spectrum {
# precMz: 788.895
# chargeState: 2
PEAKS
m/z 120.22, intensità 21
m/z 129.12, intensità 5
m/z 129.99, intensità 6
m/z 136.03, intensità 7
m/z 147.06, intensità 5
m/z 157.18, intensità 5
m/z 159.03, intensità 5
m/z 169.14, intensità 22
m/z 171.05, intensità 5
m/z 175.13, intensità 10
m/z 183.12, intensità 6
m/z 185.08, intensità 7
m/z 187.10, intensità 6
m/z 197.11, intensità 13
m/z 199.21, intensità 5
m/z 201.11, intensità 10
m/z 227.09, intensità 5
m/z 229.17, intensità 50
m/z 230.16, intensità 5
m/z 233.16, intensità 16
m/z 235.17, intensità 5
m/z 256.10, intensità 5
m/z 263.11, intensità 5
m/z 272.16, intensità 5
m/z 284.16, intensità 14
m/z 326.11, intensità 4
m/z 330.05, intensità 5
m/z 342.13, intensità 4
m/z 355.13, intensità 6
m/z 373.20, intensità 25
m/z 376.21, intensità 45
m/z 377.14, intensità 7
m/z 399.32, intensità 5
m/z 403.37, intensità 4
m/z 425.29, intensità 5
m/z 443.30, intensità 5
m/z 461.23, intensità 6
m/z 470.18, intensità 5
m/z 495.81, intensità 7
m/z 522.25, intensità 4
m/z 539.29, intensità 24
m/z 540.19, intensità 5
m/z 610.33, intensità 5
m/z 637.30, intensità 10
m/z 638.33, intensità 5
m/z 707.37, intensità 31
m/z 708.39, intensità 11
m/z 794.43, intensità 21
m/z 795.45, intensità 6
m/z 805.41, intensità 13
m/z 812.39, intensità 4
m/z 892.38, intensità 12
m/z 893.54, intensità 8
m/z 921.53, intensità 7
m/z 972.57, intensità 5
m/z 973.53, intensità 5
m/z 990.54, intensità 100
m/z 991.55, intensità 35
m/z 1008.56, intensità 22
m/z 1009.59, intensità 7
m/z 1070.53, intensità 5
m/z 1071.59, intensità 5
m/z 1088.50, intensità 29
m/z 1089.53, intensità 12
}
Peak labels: y1 +R 175.13 | y3 +PT 373.20 | y4 +S(+79.97) 540.19 | y5 +P 637.30 | y7 +PA 805.41 | y7^2 403.37 | y8 +S 892.38 | y10 +PV 1088.50 | b2 +ID 229.17 | b3 +F 376.21 | y1-H2O 157.18 | y4-H2O 522.25 | y5-H3PO4 539.29 | y6-H3PO4 610.33 | y7-H3PO4 707.37 | y8-H3PO4 794.43 | y10-H3PO4 990.54 | y10-H2O 1070.53 | y10-H3PO4^2 495.81 | a2 201.11 | a4 461.23 | immonium F 120.22 | b3+i 377.14 | y5+i 638.33 | y8-H3PO4+i 795.45 | y10+i 1089.53
Candidate: IDFIPVSPAPS(+79.97)PTR (98%)
Modified residues: phosphorylation on S11
Elemental formula: C69H110N17O23P
Matched intensity: 61%
Bond coverage: 9 of 13
Protein match: P2R1A-PPP2R2A-interacting phosphatase regulator 1 (Pabir1, Q9DB52)
Location: 134-147
Order taken from the database: I1-D2, P5-V6, P8-A9, P12-T13

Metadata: Sampled organism(s): Mus musculus. Instrument: Orbitrap Fusion Lumos. Fragment tolerance: 0.5 m/z.